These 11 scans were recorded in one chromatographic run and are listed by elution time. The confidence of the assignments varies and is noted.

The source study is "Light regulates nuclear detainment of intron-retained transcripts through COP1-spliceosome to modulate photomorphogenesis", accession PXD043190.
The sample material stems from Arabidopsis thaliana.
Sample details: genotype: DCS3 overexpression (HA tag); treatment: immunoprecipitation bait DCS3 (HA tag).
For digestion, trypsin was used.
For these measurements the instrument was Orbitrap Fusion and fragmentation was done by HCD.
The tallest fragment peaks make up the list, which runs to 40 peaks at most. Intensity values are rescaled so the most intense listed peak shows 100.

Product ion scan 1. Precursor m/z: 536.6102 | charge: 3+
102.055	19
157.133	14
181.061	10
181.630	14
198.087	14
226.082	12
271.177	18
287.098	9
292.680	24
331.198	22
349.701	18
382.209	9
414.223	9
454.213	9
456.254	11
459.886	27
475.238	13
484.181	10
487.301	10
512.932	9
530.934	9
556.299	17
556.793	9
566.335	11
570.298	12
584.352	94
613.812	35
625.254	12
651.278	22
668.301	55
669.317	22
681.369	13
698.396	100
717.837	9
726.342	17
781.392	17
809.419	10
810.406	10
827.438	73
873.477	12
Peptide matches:
* ALSQN[-17.0265]GNIENPRPSK (confidence 65%)
Assignments: imm E (102.055), a2 (157.133), int(QN[-17.0265]-CO) (198.087), int(QN[-17.0265]) (226.082), y5++ (292.680), y3 (331.198), y6++ (349.701), b4-H2O (382.209), y7++ (414.223), y13+++ (475.238), y4 (487.301), y14+++ (512.932), p-NH3+++ (530.934), y10++ (556.299), y5 (584.352), b7-NH3 (651.278), b7 (668.301), y6-NH3 (681.369), y6 (698.396), b8 (781.392), y7-NH3 (810.406), y7 (827.438)

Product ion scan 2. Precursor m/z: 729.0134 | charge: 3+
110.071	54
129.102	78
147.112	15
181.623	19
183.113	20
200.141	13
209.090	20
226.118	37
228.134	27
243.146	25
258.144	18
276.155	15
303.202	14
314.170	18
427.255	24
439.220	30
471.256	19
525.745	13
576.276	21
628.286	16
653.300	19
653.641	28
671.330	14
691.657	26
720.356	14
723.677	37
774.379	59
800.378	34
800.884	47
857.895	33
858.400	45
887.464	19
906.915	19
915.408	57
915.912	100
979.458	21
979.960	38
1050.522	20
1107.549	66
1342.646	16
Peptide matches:
* LNKDN[+0.9840]GSNPHGYLPTHYEK (confidence 90%)
* LNKDNGSN[+0.9840]PHGYLPTHYEK (confidence 5%)
Assignments under the best match: imm H (110.071), y1-H2O (129.102), y1 (147.112), a2 (200.141), b2 (228.134), int(NK) (243.146), y2-H2O (258.144), y2 (276.155), y3 (439.220), b4 (471.256), y4 (576.276), y11++ (671.330), y6 (774.379), y14++ (800.378), y14++ isotope (800.884), y15++ (857.895), y15++ isotope (858.400), y7 (887.464), y16++ (915.408), y16++ isotope (915.912), y17++ (979.458), y17++ isotope (979.960), y8 (1050.522), y9 (1107.549)

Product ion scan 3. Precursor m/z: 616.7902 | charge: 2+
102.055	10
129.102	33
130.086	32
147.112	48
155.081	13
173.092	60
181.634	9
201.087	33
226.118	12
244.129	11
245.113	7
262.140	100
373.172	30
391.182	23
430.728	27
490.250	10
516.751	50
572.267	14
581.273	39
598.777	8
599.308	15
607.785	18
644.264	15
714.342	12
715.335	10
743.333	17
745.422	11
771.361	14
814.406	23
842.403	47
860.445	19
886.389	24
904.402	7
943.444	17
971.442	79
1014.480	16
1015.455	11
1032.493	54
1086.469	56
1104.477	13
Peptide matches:
* AEGDDRVVEDK (confidence 99%)
Assignments: imm E (102.055), y1-H2O (129.102), y1-NH3 (130.086), y1 (147.112), a2 (173.092), b2 (201.087), y2-H2O (244.129), y2-NH3 (245.113), y2 (262.140), y3-H2O (373.172), y3 (391.182), y7++ (430.728), y4 (490.250), y9++ (516.751), y10-H2O++ (572.267), y10++ (581.273), p-H2O++ (607.785), b6 (644.264), a7 (715.335), b7 (743.333), y6 (745.422), a8 (814.406), b8 (842.403), y7 (860.445), a9 (943.444), b9 (971.442), y9-H2O (1014.480), y9 (1032.493), b10 (1086.469)

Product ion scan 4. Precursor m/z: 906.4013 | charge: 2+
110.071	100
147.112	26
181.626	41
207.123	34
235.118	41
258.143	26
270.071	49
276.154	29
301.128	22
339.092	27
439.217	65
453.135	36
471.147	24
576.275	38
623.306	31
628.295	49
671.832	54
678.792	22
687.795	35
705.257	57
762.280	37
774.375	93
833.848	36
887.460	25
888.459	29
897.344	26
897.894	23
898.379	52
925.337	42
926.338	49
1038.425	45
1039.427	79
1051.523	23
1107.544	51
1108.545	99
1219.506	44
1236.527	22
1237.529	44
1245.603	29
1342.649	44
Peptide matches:
* DN[-17.0265]GSNPHGYLPTHYEK (confidence 70%)
Assignments: imm H (110.071), y1 (147.112), int(PH-CO) (207.123), int(PH) (235.118), y2-H2O (258.143), b3 (270.071), y2 (276.154), int(HY) (301.128), b4-H2O (339.092), y3 (439.217), b5-H2O (453.135), b5 (471.147), y4 (576.275), b7 (705.257), b8 (762.280), y6 (774.375), y7 (887.460), a9 (897.344), p-NH3++ (897.894), b9 (925.337), b9 isotope (926.338), b10 (1038.425), y9 (1107.544), b12-NH3 (1219.506), b12 (1236.527)

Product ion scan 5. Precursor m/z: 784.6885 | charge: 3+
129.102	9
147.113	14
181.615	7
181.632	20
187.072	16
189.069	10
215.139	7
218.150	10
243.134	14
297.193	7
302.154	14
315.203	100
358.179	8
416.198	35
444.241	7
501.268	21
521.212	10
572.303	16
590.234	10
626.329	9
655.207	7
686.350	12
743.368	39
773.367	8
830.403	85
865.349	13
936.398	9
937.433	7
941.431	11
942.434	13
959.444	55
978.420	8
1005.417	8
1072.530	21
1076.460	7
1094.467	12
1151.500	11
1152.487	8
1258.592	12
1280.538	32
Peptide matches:
* MGINPIM[+15.9949]M[+31.9898]SAGELESGNAGEPAK (confidence 90%)
Assignments: y1-H2O (129.102), y1 (147.113), int(GE) (187.072), b2 (189.069), int(EL-CO) (215.139), y2 (218.150), int(EL) (243.134), y3-H2O (297.193), b3 (302.154), y3 (315.203), int(PIM[+15.9949]) (358.179), b4 (416.198), y4 (444.241), y5 (501.268), int(PIM[+15.9949]M[+31.9898]) (521.212), y6 (572.303), b6 (626.329), y7 (686.350), y8 (743.368), b7 (773.367), y9 (830.403), b8 (936.398), y10-H2O (941.431), y10-H2O isotope (942.434), y10 (959.444), b9-H2O (1005.417), y11 (1072.530), b10-H2O (1076.460), b10 (1094.467), b11 (1151.500), y13 (1258.592), b12 (1280.538)

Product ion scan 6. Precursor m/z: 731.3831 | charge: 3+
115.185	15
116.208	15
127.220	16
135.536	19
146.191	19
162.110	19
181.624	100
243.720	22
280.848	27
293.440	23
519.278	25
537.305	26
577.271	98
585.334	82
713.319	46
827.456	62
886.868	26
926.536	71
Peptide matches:
* PRPVSPEM[+15.9949]QDIVELPEIAR (confidence 90%)
Assignments: b5 (537.305), b10++ (577.271), y5 (585.334), y7 (827.456), y8 (926.536)

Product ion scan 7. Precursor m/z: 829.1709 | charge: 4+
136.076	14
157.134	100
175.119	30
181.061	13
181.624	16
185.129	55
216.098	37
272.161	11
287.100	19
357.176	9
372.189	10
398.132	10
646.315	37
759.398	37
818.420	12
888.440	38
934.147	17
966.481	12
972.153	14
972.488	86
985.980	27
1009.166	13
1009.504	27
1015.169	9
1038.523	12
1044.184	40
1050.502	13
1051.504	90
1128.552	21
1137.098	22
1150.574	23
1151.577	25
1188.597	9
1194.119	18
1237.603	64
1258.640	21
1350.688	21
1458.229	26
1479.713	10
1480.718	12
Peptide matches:
* ALSQNGNIEN[+0.9840]PRPSKVQELSVYEINELDR (confidence 50%)
* ALSQNGNIENPRPSKVQ[+0.9840]ELSVYEINELDR (confidence 35%)
Assignments under the best match: imm Y (136.076), a2 (157.134), y1 (175.119), b2 (185.129), int(SQ) (216.098), b3 (272.161), int(NIE) (357.176), y5 (646.315), y6 (759.398), y7 (888.440), y24+++ (934.147), y25+++ (972.153), y8 (1051.504), y9 (1150.574), y9 isotope (1151.577), y20++ (1194.119), y10 (1237.603), y21++ (1258.640), y11 (1350.688), b14 (1479.713), b14 isotope (1480.718)

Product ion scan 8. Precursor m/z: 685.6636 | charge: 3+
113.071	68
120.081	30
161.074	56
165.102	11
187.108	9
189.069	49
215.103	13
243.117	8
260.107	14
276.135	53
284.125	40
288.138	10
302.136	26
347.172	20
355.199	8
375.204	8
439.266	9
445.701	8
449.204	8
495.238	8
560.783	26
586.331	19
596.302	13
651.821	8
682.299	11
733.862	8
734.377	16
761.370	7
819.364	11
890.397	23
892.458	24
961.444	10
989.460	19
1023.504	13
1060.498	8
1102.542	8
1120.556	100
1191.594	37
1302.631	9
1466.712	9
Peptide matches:
* GMVDSVFQAPMGTGTHHAVL (confidence 90%)
Assignments: imm F (120.081), a2 (161.074), int(SV) (187.108), b2 (189.069), int(VD) (215.103), int(FQ) (276.135), int(VDS-H2O) (284.125), b3 (288.138), int(VDS) (302.136), int(FQA) (347.172), int(VFQ) (375.204), y4 (439.266), int(DSVF) (449.204), y11++ (560.783), y12++ (596.302), y13-NH3++ (651.821), y14++ (733.862), y9 (892.458), y10 (1023.504), y11-H2O (1102.542), y11 (1120.556), y12 (1191.594), y13-NH3 (1302.631), y14 (1466.712)

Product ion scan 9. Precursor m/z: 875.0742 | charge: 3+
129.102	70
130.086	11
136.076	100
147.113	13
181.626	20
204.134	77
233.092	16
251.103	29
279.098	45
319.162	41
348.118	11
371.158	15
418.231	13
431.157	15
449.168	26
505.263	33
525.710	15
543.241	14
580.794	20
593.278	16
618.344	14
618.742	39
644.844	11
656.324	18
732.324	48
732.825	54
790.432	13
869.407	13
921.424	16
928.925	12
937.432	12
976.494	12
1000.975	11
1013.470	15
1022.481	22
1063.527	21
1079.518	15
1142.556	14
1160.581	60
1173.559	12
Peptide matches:
* YDSTLGIFDADVKPSGETAISVDGK, carrying a calcium ion in place of two protons (+37.947 Da) at an undetermined site (confidence 90%)
Assignments: y1-H2O (129.102), y1-NH3 (130.086), imm Y (136.076), y1 (147.113), y2 (204.134), a2 (251.103), b2 (279.098), y3 (319.162), b3-H2O (348.118), int(PSGE) (371.158), y4 (418.231), b4-H2O (449.168), y5 (505.263), int(PSGETA) (543.241), y12++ (580.794), y6 (618.344), y13++ (644.844), b13++ (732.324), b13++ isotope (732.825), y8 (790.432), p-NH3+++ (869.407), y18-NH3++ (928.925), y18++ (937.432), y10 (976.494), y20-H2O++ (1013.470), y20++ (1022.481), y11 (1063.527), y12 (1160.581)

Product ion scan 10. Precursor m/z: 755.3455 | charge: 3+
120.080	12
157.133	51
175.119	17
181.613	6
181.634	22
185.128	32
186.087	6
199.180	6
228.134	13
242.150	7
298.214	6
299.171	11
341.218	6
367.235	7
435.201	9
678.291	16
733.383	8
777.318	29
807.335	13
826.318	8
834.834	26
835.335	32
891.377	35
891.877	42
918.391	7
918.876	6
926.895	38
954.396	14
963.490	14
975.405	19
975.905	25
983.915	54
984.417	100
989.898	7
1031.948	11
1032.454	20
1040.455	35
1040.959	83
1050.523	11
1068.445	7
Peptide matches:
* ALLNALDFSQTNFENEMER with a sodium ion in place of a proton (+21.982 Da) (unlocalised) (confidence 90%)
Assignments: imm F (120.080), a2 (157.133), y1 (175.119), b2 (185.128), int(NA) (186.087), int(LN) (228.134), b3 (298.214), int(LNA) (299.171), int(LLN) (341.218), y3 (435.201), y5 (678.291), b7 (733.383), y6 (807.335), y13-NH3++ (826.318), y13++ (834.834), y13++ isotope (835.335), y14++ (891.377), y14++ isotope (891.877), y15-NH3++ (918.391), y15++ (926.895), y7 (954.396), y16-NH3++ (975.405), y16-NH3++ isotope (975.905), y16++ (983.915), y16++ isotope (984.417), y17-NH3++ (1031.948), y17-NH3++ isotope (1032.454), y17++ (1040.455), y17++ isotope (1040.959), y8 (1068.445)

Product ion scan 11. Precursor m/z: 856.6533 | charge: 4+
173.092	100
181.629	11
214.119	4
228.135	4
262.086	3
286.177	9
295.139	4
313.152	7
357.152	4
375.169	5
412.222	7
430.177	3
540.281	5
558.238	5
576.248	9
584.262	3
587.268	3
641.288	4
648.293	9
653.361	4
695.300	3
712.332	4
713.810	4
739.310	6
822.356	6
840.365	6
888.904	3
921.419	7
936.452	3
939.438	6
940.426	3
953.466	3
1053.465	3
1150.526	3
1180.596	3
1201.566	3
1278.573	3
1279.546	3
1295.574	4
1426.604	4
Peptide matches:
* MGGTTQYTVNNQMVNATLM[+15.9949]NIADNPTNVQLPG (confidence 85%)
Assignments: y2 (173.092), int(VN) (214.119), int(NI) (228.135), int(M[+15.9949]N) (262.086), y3 (286.177), int(NPT-H2O) (295.139), int(NPT) (313.152), int(NNQ) (357.152), int(LM[+15.9949]N) (375.169), int(PTNV) (412.222), b5-H2O (430.177), int(PTNVQ) (540.281), b6-H2O (558.238), b6 (576.248), int(PTNVQL) (653.361), b7 (739.310), b8-H2O (822.356), b8 (840.365), b9-H2O (921.419), b9 (939.438), b10 (1053.465), b12 (1295.574), b13 (1426.604)